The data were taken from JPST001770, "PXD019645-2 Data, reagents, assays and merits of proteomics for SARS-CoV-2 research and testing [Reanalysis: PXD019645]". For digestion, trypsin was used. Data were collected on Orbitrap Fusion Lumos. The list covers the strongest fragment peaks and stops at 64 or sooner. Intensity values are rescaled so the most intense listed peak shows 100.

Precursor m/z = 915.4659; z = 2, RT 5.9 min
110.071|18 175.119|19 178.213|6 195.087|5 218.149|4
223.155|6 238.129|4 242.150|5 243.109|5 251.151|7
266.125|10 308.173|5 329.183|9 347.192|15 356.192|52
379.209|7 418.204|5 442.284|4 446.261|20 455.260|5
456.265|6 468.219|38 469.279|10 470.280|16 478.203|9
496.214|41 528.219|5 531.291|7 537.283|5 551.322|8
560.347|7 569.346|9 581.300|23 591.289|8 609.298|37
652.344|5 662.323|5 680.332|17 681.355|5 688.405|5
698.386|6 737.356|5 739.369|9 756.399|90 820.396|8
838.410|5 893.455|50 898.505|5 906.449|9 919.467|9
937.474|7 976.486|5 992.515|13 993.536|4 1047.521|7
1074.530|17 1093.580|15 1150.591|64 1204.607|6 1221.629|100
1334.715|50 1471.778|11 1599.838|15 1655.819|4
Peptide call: TEAGHLAGTVHPQLQDR
Confidence in the match: firm, 99%
Alternatives: none in contention
Precursor error: -0.4 ppm
Matched intensity: 78%
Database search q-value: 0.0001
Peaks accounted for: 175.12 [y1] | 418.20 [y3] | 531.29 [y4] | 756.40 [y6] | 893.46 [y7] | 992.52 [y8] | 1093.58 [y9] | 1150.59 [y10] | 1221.63 [y11] | 1334.72 [y12] | 1471.78 [y13] | 1599.84 [y15] | 496.21 [b5] | 609.30 [b6] | 680.33 [b7] | 737.36 [b8] | 838.41 [b9] | 937.47 [b10] | 1074.53 [b11] | 1655.82 [b16] | 739.37 [y6-NH3] | 1204.61 [y11-NH3] | 478.20 [b5-H2O] | 591.29 [b6-H2O] | 662.32 [b7-H2O] | 820.40 [b9-H2O] | 919.47 [b10-H2O] | 468.22 [a5] | 581.30 [a6] | 652.34 [a7] | 906.45 [precursor-H2O++] | 195.09 [GH internal] | 223.16 [HL-CO internal] | 242.15 [QL internal] | 251.15 [HL internal] | 266.13 [AGH internal] | 308.17 [GHL internal] | 329.18 [AGTV internal] | 379.21 [AGHL internal] | 110.07 [immonium H]